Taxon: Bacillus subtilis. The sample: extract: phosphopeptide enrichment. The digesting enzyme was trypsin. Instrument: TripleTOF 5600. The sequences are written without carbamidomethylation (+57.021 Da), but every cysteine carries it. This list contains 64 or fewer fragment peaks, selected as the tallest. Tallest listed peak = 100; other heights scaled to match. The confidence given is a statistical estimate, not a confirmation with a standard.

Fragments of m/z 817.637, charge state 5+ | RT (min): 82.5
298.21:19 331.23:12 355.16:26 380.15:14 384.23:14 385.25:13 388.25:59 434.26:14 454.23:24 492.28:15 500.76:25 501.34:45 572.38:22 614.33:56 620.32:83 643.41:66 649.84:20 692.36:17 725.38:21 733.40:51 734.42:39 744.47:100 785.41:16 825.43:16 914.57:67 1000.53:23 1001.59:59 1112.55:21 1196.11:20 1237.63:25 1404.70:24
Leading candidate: ALILHADHELNASTFTARVCVATLSDIYSGITAAIGALK - 90%
Modifications: only the fixed ones
Theoretical neutral mass: 4083.1463 Da
Matched intensity: 64%
Backbone bonds with an ion: 14 of 38
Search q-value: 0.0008
Protein's organism: Bacillus subtilis
Neutral mass: 4083.149 Da
Order not shown by the fragments: A1-I3, L4-D7, H8-E9, L10-N11, S13-A22, T23-Y28, G30-I31, A37-K39
What each peak is:
b3: 298.21
y3: 331.23
y4: 388.25
b9^2: 500.76
y5: 501.34
y6: 572.38
b11^2: 614.33
y7: 643.41
b12^2: 649.84
b7: 734.42
y8: 744.47
y10: 914.57
b9: 1000.53
y11: 1001.59
b22^2: 1196.11
b23-H2O^2: 1237.63